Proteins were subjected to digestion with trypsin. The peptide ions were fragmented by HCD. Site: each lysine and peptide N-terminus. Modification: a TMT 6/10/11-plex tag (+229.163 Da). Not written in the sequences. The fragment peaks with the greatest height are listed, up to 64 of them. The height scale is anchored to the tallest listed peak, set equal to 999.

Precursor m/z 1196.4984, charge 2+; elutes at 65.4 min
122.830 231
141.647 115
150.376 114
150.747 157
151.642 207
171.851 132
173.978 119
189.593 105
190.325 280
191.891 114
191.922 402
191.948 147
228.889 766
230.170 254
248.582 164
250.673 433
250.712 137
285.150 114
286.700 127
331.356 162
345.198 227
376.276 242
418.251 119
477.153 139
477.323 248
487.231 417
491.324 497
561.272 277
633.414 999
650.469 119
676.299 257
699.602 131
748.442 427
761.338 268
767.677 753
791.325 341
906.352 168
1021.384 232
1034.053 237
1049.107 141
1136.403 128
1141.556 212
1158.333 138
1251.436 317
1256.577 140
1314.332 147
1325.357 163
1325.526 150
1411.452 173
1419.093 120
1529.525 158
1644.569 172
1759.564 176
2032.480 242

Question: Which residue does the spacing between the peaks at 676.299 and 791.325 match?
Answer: Gap: 115.026 | Match: aspartate (D) | Residue mass: 115.027

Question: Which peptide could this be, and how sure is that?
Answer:
- DTDDDDDDDYDDN[Deamidated]GVTK	0.99

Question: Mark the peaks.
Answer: 633.414 [y4]; 748.442 [y5]; 791.325 [b5]; 1251.436 [b9]; 561.272 [b3]; 676.299 [b4]; 230.170 [intact tag]; 477.323 [y2]; 376.276 [y1]; 1021.384 [b7]; 345.198 [b1]; 1141.556 [y8]; 1759.564 [b13]; 1644.569 [b12]; 906.352 [b6]; 1529.525 [b11]; 1256.577 [y9]; 1136.403 [b8]; 418.251 [a2]

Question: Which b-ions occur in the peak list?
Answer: b1, b3, b4, b5, b6, b7, b8, b9, b11, b12 and b13.

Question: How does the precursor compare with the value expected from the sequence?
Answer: Referenced to the computed m/z of 1196.4954, the error is +2.5 ppm.